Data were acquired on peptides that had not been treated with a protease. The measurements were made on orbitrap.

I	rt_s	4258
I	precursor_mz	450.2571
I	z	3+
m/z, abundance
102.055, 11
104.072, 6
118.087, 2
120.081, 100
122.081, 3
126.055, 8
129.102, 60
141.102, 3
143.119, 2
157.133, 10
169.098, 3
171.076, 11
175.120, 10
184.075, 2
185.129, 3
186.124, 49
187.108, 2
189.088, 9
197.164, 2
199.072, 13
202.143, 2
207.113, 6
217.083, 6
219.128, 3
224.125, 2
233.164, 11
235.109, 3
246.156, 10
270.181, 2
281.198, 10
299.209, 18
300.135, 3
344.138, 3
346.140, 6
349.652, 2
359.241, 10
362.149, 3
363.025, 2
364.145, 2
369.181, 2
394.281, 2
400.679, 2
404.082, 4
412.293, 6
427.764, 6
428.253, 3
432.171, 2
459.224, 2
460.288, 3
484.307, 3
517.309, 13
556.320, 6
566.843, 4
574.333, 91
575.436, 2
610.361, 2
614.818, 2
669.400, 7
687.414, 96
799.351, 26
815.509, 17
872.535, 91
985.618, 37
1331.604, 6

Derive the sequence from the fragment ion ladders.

Neutral precursor mass: 1347.749 Da, from m/z 450.2571 at charge 3+.

y fragments, read from the C-terminus, starting with one water and one proton (19.018):
y1 175.120: +156.102 = R
y2 246.156: +71.036 = A
y3 359.241: +113.085 = L/I
y4 460.288: +101.047 = T
y5 517.309: +57.021 = G
y6 574.333: +57.024 = G
y7 687.414: +113.081 = L/I
y8 815.509: +128.095 = K
y9 872.535: +57.026 = G
y10 985.618: +113.083 = L/I
From: last y ion; to: whole peptide (MH+); difference: 363.14 = a gap (residues unknown)

b ions in order from the N-terminus, measured from a proton (1.007):
b2 217.083: +216.076 = a gap that could be C + L/I, or D + T, or E + S
b3 364.145: +147.062 = F

Combined: [gap 216.076]FLGKLGGTLAR. These steps give only the mass of each gap. Leu and Ile weigh the same, so both are written L.

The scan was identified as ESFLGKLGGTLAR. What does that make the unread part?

ES weighs 216.075, for the gap of 216.076.
Its calculated mass is 1347.751 Da, and the precursor gives 1347.749.

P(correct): 99%
Ion assignments:
mz,ion
175.120,y1
246.156,y2
359.241,y3
460.288,y4
517.309,y5
574.333,y6
687.414,y7
815.509,y8
872.535,y9
985.618,y10
566.843,y11++
610.361,y12++
217.083,b2
364.145,b3
556.320,y6-H2O
669.400,y7-H2O
427.764,y9-H2O++
428.253,y9-NH3++
484.307,y10-H2O++
199.072,b2-H2O
346.140,b3-H2O
459.224,b4-H2O
102.055,a1
189.088,a2
157.133,internal LA-CO
185.129,internal LA
186.124,internal GK
207.113,internal SF-CO
235.109,internal SF
299.209,internal LGK
412.293,internal LGKL
120.081,immonium F